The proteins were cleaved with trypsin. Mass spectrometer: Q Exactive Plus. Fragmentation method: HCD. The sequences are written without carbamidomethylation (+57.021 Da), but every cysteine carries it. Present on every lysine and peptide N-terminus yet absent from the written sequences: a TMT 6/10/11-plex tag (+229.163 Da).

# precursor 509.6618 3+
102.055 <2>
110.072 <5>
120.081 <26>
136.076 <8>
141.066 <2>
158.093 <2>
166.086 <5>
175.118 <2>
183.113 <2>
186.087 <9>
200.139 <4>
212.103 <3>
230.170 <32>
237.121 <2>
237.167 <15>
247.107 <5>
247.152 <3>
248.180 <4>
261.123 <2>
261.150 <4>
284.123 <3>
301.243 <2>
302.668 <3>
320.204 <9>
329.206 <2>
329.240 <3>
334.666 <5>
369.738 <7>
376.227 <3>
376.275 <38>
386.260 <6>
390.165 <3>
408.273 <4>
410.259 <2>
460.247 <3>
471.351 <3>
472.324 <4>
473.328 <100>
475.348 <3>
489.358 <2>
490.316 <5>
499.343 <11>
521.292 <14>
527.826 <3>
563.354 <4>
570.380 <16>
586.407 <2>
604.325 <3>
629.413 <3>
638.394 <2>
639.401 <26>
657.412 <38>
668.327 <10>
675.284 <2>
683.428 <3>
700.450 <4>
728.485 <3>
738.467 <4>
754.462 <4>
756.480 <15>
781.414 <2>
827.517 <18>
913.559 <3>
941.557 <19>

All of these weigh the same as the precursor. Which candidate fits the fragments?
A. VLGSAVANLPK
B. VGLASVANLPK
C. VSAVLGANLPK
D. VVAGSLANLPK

(B)

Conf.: high, 99%
Assigned peaks: 473.328 y(2) | 657.412 b(5) | 376.275 y(1) | 230.170 cleaved tag | 639.401 b(5)-H2O | 941.557 b(8) | 827.517 b(7) | 570.380 b(4) | 237.167 y(2)++ | 756.480 b(6) | 499.343 b(3) | 186.087 internal AN | 386.260 b(2) | 700.450 y(4) | 754.462 y(5)-NH3 | 738.467 b(6)-H2O | 629.413 a(5) | 329.240 b(1) | 728.485 a(6) | 683.428 y(4)-NH3 | 471.351 a(3) | 913.559 a(8) | 158.093 internal AN-CO | 586.407 y(3) | 301.243 a(1)